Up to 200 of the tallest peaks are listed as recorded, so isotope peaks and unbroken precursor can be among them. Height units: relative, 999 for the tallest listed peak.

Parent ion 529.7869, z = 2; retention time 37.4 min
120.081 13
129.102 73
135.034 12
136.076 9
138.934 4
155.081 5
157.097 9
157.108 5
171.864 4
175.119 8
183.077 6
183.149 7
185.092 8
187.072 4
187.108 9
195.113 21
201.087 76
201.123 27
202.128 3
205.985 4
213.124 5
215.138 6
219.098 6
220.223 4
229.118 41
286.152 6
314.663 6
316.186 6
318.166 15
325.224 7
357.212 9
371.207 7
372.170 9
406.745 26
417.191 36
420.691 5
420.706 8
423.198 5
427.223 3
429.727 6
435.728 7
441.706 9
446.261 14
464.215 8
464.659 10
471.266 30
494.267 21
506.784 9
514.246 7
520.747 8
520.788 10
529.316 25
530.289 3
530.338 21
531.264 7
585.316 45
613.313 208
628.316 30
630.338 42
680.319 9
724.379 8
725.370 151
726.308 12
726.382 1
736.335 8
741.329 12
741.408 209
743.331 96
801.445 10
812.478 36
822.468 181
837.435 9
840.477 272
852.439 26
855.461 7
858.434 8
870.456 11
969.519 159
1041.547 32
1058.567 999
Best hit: REMPVKVEA
Confidence: 99%
Alternatives: none found
Modified residues: none
Formula: C45H79N13O14S
Calculated mass: 1057.5590 Da
Error: +0.2 ppm
Explained intensity: 70%
Protein match: Importin-7 (IPO7, O95373)
Protein's organism: Homo sapiens
Fragment assignments: 201.087 y2-H2O, 219.098 y2, 286.152 b2, 318.166 y3, 325.224 int. PVK, 357.212 int. KVE, 371.207 b6 2+, 417.191 b3, 446.261 y4, 514.246 b4, 585.316 a5, 613.313 b5, 724.379 b6-NH3, 741.408 b6, 812.478 a7, 822.468 b7-H2O, 840.477 b7, 969.519 b8, 1058.567 precursor

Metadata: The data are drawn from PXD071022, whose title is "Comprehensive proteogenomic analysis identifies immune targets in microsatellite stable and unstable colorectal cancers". In terms of species, the sample is from Homo sapiens. Conditions of this sample: material: primary tumor tissue (colon); clinical group: colorectal adenocarcinoma; extract: HLA class I peptides (W6/32 immunoprecipitation). Sample preparation did not include digestion with a protease. Run on Orbitrap Ascend.